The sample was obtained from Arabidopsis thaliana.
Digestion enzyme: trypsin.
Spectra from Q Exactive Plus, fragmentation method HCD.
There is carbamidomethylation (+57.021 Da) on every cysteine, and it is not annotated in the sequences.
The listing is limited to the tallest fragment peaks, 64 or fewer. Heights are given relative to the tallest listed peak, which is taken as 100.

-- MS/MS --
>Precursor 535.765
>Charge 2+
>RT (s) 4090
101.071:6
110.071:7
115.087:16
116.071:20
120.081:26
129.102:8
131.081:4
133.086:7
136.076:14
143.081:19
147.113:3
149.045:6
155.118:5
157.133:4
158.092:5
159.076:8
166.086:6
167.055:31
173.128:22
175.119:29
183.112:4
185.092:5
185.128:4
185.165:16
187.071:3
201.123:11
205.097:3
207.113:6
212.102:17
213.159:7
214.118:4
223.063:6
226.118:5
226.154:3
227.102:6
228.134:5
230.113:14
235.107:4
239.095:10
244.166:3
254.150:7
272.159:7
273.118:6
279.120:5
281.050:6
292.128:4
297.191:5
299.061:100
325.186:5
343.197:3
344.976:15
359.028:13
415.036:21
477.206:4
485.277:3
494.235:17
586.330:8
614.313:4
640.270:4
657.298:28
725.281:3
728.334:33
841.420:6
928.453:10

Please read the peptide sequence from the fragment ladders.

Precursor m/z 535.765 at 2+ works out to 1069.515 Da neutral mass.

y fragments, read from the C-terminus, starting with one water and one proton (19.018):
y1 175.119: +156.101 = R
y 494.235: +319.116 = residues left unassigned
y 657.298: +163.063 = Y
y 728.334: +71.036 = A
y 841.420: +113.086 = L/I
y 928.453: +87.033 = S
From the final y ion to the full peptide (MH+): 142.07 = perhaps A + A

Reading the b ions from the N-terminus, with a proton (1.007) as the start:
b2 143.081: +142.074 = perhaps A + A
b3 230.113: +87.032 = S
b4 343.197: +113.084 = L/I

Result: <142.074>SLAY<319.116>R, incomplete where a mass is shown. I and L are not distinguished.

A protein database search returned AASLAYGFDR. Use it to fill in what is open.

142.074 = AA (calculated 142.074)
319.116 = GFD (calculated 319.117)
Its calculated mass is 1069.519 Da, and the precursor gives 1069.515.

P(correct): 99%
Annotation: {"y1": 175.119, "y4": 494.235, "y5": 657.298, "y6": 728.334, "y7": 841.420, "y8": 928.453, "b2": 143.081, "b3": 230.113, "b4": 343.197, "y1-NH3": 158.092, "y2-NH3": 273.118, "y4-NH3": 477.206, "y5-NH3": 640.270, "b3-H2O": 212.102, "b4-H2O": 325.186, "a2": 115.087, "internal ASL-H2O": 254.150, "internal ASL": 272.159, "internal AYG": 292.128, "immonium F": 120.081, "immonium Y": 136.076}